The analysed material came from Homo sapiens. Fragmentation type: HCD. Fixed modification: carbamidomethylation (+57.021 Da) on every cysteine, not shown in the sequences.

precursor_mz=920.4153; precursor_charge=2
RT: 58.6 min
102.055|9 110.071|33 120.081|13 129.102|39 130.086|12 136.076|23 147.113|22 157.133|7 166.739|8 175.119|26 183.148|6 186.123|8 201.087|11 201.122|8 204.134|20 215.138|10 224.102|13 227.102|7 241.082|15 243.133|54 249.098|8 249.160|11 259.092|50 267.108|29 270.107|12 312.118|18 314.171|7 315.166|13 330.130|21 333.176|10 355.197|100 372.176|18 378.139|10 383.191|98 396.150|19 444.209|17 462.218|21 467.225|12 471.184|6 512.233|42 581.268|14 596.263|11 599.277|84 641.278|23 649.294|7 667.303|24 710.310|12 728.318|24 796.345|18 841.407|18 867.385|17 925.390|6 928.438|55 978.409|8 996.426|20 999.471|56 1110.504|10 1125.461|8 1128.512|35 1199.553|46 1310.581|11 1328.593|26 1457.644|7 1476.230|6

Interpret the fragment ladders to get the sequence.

Taking the precursor at m/z 920.4153 with its charge of 2+, we get a neutral mass of 1838.816 Da.

y series, C-terminal end first, starting from the mass of water plus a proton (19.018):
y1 147.113: +128.095 = K
y2 204.134: +57.021 = G
y3 333.176: +129.042 = E
y4 462.218: +129.042 = E
y5 599.277: +137.059 = H
y6 728.318: +129.041 = E
y7 841.407: +113.089 = L/I
y8 928.438: +87.031 = S
y9 999.471: +71.033 = A
y10 1128.512: +129.041 = E
y11 1199.553: +71.041 = A
y12 1328.593: +129.040 = E
y13 1457.644: +129.051 = E
Last y ion to whole peptide (MH+): 382.18 = a gap that this step does not resolve

With a proton (1.007) as the starting point, the b ladder from the N-terminus reads:
b ion 270.107: +269.100 = a gap that this step does not resolve
b ion 383.191: +113.084 = L/I
b ion 512.233: +129.042 = E
b ion 641.278: +129.045 = E

Sequence with mass gaps: <gap 269.100>LEEAEASLEHEEGK. Each L may be isoleucine.

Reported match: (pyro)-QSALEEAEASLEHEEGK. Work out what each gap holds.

269.100 Da is (pyro)-QSA, whose residues add up to 269.101.
Whole peptide: calculated 1838.817 Da, measured 1838.816.

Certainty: confident
Explained peaks:
102.055,immonium E
110.071,immonium H
129.102,y1-18
130.086,y1-17
147.113,y1
186.123,y2-18
201.087,int EA
201.122,int SL
204.134,y2
215.138,int LE-28
241.082,int EE-18
243.133,int LE
249.098,int EH-18
259.092,int EE
267.108,int EH
270.107,b3
312.118,int EEA-18
314.171,int ALE
315.166,y3-18
330.130,int EEA
333.176,y3
355.197,a4
372.176,int LEE
378.139,int EHE-18
383.191,b4
396.150,int EHE
444.209,y4-18
462.218,y4
467.225,int SLEH
512.233,b5
581.268,y5-18
599.277,y5
641.278,b6
710.310,y6-18
728.318,y6
841.407,y7
928.438,y8
999.471,y9
1110.504,y10-18
1128.512,y10
1199.553,y11
1310.581,y12-18
1328.593,y12
1457.644,y13